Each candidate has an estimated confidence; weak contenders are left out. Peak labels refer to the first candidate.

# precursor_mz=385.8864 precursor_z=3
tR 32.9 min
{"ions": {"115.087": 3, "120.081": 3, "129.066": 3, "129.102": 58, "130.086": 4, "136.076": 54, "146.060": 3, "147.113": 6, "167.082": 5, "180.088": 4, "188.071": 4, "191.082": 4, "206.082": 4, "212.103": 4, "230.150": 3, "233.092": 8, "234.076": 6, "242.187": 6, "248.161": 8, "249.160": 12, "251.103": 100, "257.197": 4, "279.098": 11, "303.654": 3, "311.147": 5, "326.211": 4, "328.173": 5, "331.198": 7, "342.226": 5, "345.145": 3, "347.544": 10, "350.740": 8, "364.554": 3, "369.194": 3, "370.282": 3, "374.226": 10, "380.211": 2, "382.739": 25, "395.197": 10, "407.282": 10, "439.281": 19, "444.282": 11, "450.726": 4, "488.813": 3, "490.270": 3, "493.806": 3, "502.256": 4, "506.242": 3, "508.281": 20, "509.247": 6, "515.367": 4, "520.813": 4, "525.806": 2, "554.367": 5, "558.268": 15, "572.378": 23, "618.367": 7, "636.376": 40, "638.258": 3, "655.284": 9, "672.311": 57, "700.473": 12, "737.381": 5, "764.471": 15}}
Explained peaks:
129.10: y1-H2O
130.09: y1-NH3
136.08: Imm-Y
147.11: y1
230.15: y2-H2O
242.19: int(IK)
248.16: y2
251.10: a2
257.20: int(KK)
279.10: b2
331.20: y3-CH4SO
347.54: y8(3+)
350.74: y6-CH4SO(2+)
364.55: parent-CH4SO(3+)
370.28: int(IKK)
374.23: y6-NH3(2+)
380.21: parent-NH3(3+)
382.74: y6(2+)
395.20: y3
407.28: y7-CH4SO(2+)
439.28: y7(2+)
444.28: y4-CH4SO
488.81: y8-CH4SO(2+)
490.27: y4-H2O
508.28: y4
520.81: y8(2+)
572.38: y5-CH4SO
618.37: y5-H2O
636.38: y5
700.47: y6-CH4SO
764.47: y6
Shortlist:
- DYIKKLM[Oxidation]TK [firm]
Formula: C52H90N12O15S
Precursor error: +0.4 ppm
Share of listed intensity explained: 70%
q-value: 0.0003
Precursor neutral mass: 1154.637 Da
Order not shown by the fragments: none

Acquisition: The sample analysed here came from Homo sapiens. Sample details: extract: HLA-I bound peptides (immunoprecipitation). The peptides under study were measured in the absence of a protease digestion step. Recorded with HCD fragmentation (instrument: Orbitrap Fusion Lumos).